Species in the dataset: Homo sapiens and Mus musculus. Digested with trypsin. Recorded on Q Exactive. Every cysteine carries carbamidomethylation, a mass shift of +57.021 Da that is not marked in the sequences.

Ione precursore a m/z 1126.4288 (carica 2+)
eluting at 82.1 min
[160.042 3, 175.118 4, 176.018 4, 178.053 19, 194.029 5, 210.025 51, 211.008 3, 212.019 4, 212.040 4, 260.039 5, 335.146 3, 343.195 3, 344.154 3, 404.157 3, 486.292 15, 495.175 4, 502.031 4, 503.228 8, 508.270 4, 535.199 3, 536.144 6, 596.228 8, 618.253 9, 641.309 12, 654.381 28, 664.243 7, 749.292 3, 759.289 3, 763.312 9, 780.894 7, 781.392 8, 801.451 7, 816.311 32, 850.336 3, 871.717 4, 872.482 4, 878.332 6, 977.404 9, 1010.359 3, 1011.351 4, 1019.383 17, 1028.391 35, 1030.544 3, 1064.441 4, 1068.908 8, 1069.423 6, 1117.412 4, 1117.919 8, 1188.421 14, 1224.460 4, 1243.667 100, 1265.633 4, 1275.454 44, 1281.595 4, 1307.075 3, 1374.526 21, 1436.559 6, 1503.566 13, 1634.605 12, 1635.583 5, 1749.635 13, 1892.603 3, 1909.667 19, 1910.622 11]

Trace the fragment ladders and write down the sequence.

From precursor m/z 1126.4288 and charge 2+, the neutral mass comes to 2250.843 Da.

y series | from C-terminus | start H2O + H+ (19.018):
y1 175.118: +156.100 = R
y2 335.146: +160.028 = C(+57.02)
y3 495.175: +160.029 = C(+57.02)
y4 596.228: +101.053 = T
y5 759.289: +163.061 = Y
y6 816.311: +57.022 = G
y8 1028.391: +212.080 = a gap that fits D + P (order open)
y9 1188.421: +160.030 = C(+57.02)
y10 1275.454: +87.033 = S
y11 1374.526: +99.072 = V
y12 1503.566: +129.040 = E
y13 1634.605: +131.039 = M
y14 1749.635: +115.030 = D
y15 1909.667: +160.032 = C(+57.02)
From the final y ion to the whole peptide (MH+): 342.18 = a gap that fits R + W (order open)

With a proton (1.007) as the starting point, the b ladder from the N-terminus reads:
b? 343.195: +342.188 = a gap that fits R + W (order open)
b? 503.228: +160.033 = C(+57.02)
b? 618.253: +115.025 = D
b? 749.292: +131.039 = M
b? 878.332: +129.040 = E
b? 977.404: +99.072 = V
b? 1064.441: +87.037 = S
b? 1224.460: +160.019 = C(+57.02)
b? 1436.559: +212.099 = a gap that fits D + P (order open)

These steps get as far as (342.188 Da)CDMEVSC(212.099 Da)GYTCCR, leaving the gaps open.

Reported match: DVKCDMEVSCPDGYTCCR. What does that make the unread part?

342.188: DVK, 342.190 by calculation
212.099: PD, 212.080 by calculation
Whole peptide: calculated 2250.847 Da, measured 2250.843.

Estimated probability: 99%
Peak assignments: 175.118 is y1, 335.146 is y2, 343.195 is b3, 404.157 is int KCD, 495.175 is y3, 503.228 is b4, 535.199 is int KCDM, 536.144 is int CDME, 596.228 is y4, 618.253 is b5, 749.292 is b6, 759.289 is y5, 816.311 is y6, 850.336 is a7, 878.332 is b7, 977.404 is b8, 1010.359 is y16-H2O^2, 1011.351 is y8-NH3, 1019.383 is y16^2, 1028.391 is y8, 1064.441 is b9, 1068.908 is y17^2, 1117.412 is prec-H2O^2, 1117.919 is prec-NH3^2, 1188.421 is y9, 1224.460 is b10, 1275.454 is y10, 1374.526 is y11, 1436.559 is b12, 1503.566 is y12, 1634.605 is y13, 1749.635 is y14, 1909.667 is y15